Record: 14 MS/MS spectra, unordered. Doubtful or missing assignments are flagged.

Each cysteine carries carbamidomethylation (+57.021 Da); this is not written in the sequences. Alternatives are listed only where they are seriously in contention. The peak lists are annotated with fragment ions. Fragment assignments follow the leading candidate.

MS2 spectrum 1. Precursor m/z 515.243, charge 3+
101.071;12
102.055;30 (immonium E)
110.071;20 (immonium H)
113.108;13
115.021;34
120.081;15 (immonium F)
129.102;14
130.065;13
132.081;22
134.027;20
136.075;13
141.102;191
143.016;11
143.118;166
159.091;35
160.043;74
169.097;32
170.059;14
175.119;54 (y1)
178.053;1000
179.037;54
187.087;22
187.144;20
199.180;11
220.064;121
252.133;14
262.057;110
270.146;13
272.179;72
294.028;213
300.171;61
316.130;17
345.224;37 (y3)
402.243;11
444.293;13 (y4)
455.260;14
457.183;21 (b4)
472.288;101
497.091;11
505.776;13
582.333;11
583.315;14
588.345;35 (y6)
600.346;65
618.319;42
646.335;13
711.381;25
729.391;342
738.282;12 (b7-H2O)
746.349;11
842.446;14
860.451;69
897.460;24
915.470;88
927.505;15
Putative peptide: DGFHPDSAEGSVGLR (90%)
Elemental formula: C65H98N20O24
Calculated mass: 1542.7063 Da
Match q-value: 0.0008
Order taken from the database: D1-H4, P5-E9, G10-S11, G13-L14

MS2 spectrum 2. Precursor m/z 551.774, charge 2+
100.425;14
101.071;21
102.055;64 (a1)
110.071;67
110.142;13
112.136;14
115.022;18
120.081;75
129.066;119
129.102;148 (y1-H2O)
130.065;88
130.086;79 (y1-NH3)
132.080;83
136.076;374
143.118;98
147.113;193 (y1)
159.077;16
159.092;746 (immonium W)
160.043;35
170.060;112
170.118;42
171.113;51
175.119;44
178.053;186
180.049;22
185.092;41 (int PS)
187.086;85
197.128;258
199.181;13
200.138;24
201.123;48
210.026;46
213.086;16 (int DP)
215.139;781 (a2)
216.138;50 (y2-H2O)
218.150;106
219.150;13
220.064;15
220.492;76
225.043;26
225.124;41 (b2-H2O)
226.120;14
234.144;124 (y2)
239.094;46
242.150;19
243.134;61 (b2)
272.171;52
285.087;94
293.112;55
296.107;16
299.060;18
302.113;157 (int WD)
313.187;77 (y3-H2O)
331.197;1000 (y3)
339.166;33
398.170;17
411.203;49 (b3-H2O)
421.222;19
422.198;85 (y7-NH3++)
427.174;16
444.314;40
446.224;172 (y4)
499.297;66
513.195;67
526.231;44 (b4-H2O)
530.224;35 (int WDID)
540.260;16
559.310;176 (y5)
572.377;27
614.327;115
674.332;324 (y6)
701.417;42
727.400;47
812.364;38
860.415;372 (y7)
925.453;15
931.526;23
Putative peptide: EIWDIDPSK (99%)
Elemental formula: C50H75N11O17
Calculated mass: 1101.5342 Da
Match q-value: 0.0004
Order taken from the database: E1-I2

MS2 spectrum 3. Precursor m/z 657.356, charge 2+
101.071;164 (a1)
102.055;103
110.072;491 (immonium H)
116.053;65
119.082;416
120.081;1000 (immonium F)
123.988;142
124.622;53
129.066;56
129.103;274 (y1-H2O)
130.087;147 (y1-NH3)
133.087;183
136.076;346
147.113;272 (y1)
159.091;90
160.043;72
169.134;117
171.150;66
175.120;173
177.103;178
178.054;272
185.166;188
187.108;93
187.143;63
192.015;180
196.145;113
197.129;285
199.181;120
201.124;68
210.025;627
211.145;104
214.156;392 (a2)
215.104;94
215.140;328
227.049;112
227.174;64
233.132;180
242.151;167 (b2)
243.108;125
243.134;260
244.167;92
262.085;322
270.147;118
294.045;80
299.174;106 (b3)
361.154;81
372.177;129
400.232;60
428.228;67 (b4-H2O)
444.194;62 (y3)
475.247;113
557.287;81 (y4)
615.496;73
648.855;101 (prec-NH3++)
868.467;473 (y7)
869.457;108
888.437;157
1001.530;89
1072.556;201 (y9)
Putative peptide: QLGFPTLLCHK (99%)
Elemental formula: C60H96N16O15S
Calculated mass: 1312.6962 Da
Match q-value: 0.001
Order taken from the database: Q1-L2, P5-L7, C9-H10

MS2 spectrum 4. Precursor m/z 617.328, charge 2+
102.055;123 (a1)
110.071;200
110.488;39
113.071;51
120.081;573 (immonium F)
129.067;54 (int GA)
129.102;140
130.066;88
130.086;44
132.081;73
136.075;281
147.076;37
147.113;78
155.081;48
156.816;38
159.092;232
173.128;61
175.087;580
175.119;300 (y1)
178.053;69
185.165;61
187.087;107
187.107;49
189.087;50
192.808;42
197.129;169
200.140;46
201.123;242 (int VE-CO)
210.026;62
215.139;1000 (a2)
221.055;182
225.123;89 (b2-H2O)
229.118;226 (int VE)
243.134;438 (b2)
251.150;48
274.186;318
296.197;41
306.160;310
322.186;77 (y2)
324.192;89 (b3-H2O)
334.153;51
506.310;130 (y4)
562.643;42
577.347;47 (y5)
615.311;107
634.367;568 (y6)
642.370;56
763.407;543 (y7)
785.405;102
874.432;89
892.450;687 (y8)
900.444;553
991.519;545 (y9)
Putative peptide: EIVEEGAALFR (99%)
Elemental formula: C55H88N14O18
Calculated mass: 1232.6401 Da
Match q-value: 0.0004
Order taken from the database: E1-I2, A8-L9

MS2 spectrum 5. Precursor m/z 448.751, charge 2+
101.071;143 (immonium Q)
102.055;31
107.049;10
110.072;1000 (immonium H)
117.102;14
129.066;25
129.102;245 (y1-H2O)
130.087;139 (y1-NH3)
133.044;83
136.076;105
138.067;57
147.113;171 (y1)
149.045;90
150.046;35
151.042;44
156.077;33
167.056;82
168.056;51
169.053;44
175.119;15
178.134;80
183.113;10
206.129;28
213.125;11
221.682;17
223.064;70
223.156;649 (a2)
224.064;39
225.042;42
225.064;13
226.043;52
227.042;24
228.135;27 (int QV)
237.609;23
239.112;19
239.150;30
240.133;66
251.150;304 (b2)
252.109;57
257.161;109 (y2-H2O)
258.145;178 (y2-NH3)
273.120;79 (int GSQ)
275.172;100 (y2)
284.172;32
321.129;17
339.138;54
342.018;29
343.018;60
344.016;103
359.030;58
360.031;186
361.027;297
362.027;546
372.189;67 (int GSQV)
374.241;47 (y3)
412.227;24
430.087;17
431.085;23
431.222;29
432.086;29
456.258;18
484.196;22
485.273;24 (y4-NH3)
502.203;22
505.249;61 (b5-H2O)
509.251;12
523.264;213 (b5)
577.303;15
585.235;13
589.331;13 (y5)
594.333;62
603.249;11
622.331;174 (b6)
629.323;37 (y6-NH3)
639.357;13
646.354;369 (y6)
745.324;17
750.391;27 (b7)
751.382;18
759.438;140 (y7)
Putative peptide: HIGSQVQK (99%)
Elemental formula: C38H65N13O12
Calculated mass: 895.4876 Da
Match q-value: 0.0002
Order taken from the database: S4-Q5

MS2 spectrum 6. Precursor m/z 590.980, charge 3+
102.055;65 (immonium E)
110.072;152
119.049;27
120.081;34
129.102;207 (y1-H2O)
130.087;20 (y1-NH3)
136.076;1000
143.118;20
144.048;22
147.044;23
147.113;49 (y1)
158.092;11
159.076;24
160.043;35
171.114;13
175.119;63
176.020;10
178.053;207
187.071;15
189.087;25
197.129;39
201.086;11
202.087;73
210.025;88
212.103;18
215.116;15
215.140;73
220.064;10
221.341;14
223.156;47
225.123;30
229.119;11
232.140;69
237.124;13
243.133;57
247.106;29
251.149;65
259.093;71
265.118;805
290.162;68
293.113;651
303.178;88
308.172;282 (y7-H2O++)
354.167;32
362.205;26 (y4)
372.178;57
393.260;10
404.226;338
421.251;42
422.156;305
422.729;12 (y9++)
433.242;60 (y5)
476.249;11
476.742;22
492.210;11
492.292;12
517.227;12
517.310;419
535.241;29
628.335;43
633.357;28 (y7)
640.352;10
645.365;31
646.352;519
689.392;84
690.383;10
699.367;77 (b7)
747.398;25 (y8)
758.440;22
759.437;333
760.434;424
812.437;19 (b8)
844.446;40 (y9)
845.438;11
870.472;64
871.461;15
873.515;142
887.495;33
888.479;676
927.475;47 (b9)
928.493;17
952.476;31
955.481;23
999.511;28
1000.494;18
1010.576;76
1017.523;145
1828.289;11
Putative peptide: KLAEEAGIDPNSIAGTGK (90%)
Elemental formula: C75H127N21O28
Calculated mass: 1769.9159 Da
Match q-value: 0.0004
Order taken from the database: K1-G7, S12-I13, G15-G17

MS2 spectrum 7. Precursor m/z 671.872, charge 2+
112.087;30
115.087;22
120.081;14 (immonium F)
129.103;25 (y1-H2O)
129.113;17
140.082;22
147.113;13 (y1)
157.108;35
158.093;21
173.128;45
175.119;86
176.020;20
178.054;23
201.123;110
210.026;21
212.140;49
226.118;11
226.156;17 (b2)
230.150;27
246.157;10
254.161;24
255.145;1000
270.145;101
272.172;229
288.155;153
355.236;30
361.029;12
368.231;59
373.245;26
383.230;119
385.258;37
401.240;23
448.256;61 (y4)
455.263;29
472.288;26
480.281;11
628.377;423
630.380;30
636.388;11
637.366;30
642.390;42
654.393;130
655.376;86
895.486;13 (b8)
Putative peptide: KPQAEVIEPGFK (55%)

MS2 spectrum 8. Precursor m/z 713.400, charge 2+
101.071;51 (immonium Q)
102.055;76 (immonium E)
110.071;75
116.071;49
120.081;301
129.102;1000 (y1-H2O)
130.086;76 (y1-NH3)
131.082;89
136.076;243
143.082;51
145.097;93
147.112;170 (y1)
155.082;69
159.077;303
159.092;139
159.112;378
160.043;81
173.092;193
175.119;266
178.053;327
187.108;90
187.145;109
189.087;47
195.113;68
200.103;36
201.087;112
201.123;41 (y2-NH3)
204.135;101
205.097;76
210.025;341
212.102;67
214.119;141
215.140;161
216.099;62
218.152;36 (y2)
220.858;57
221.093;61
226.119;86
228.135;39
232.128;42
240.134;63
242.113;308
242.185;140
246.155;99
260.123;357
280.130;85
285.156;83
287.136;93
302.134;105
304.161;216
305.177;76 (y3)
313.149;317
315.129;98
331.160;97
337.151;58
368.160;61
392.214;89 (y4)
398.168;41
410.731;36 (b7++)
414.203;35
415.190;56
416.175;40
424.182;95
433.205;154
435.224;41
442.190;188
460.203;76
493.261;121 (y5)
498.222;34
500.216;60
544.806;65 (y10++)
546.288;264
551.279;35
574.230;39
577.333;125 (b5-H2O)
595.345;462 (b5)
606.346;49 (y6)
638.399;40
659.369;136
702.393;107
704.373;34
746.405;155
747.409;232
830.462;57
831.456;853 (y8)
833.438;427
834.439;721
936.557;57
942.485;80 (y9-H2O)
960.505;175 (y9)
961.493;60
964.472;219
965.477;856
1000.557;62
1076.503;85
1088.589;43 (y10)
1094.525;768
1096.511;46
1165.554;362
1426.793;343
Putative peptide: (-17.03)-QLLKEPQLTSSAK (99%)
Elemental formula: C63H108N16O21
Calculated mass: 1424.7875 Da
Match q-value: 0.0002
Order taken from the database: Q1-L3, P6-Q7

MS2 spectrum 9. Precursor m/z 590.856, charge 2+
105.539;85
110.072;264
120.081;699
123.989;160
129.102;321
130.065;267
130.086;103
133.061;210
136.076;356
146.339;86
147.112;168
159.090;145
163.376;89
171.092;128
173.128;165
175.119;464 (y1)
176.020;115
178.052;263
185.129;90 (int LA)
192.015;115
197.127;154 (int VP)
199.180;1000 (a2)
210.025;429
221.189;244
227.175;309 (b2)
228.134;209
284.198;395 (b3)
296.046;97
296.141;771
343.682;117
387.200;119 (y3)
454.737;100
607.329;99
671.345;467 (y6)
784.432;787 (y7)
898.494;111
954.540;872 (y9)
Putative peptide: LIGLLANVPDR (99%)
Elemental formula: C53H93N15O15
Calculated mass: 1179.6976 Da
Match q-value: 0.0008
Order taken from the database: A6-V8, P9-D10

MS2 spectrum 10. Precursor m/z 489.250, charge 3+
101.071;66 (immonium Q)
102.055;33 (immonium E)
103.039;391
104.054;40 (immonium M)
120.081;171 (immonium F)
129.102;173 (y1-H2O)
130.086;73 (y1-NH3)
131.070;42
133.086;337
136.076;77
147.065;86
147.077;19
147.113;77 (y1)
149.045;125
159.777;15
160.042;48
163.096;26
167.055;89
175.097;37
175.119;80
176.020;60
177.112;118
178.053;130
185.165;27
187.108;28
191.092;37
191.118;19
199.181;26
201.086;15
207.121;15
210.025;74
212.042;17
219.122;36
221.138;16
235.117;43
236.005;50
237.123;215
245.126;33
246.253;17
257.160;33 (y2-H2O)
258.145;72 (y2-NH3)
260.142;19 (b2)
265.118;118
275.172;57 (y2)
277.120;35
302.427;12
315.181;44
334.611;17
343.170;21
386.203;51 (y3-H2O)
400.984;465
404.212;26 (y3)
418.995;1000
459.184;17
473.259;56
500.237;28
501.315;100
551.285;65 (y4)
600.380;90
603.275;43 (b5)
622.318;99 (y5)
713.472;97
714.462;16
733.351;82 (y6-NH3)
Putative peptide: MKDVELQAFEQK (99%)
Elemental formula: C64H104N16O21S
Calculated mass: 1464.7283 Da
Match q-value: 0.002
Order taken from the database: M1-K2, D3-E5, L6-Q7

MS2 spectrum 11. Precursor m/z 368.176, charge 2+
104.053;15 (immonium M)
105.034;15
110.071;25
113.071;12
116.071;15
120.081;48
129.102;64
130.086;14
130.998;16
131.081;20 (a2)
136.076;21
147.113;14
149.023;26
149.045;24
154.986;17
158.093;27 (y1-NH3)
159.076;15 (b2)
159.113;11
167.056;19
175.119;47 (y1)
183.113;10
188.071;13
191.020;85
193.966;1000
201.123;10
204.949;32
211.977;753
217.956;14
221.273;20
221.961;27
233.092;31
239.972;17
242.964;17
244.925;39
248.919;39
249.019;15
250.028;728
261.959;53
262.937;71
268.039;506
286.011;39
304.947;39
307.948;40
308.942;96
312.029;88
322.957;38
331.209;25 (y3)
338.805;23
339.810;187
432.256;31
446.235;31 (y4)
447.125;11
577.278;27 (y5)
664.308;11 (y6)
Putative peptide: ASMDGVR (90%)
Elemental formula: C28H50N10O11S
Calculated mass: 734.3381 Da
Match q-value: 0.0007
Order taken from the database: G5-V6

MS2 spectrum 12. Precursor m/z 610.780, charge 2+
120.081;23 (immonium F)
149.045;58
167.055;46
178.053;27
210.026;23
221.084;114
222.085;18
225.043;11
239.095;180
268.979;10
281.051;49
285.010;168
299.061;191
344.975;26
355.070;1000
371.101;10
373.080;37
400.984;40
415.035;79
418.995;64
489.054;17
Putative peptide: (-17.03)-QLFSDASGEQR (60%)

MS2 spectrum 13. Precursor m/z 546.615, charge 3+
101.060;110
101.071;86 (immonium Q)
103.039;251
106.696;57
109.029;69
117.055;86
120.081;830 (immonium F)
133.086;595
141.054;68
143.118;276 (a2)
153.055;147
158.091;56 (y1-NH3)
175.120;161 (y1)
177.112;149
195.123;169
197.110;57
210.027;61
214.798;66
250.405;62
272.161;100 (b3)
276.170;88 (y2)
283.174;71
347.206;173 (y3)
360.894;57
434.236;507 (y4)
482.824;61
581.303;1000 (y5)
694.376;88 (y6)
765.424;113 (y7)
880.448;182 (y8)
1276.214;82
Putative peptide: GLTMQQVDAIFSATR (99%)
Elemental formula: C70H116N20O23S
Calculated mass: 1636.8243 Da
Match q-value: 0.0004
Order taken from the database: G1-T3, M4-V7

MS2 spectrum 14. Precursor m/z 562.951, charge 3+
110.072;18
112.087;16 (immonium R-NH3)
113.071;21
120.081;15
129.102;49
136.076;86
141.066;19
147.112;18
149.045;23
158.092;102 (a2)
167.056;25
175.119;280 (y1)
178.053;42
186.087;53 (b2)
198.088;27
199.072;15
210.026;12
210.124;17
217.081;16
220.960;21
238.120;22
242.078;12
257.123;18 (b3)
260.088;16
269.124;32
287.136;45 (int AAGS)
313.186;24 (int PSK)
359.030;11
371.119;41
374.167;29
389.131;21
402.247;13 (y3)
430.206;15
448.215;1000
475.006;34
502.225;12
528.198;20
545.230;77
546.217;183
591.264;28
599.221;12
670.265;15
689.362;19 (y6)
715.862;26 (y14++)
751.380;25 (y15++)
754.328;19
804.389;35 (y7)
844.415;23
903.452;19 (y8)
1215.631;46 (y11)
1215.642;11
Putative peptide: NAAGSAPSKVDATDNLR (99%)
Elemental formula: C68H115N23O27
Calculated mass: 1685.8333 Da
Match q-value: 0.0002
Order taken from the database: N1-A2, G4-A6, P7-K9, A12-D14, N15-L16

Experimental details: The proteins underwent trypsin digestion. Instrument used: Orbitrap Fusion. Where isotope peaks gave a fragment's charge, it was converted to its singly charged m/z.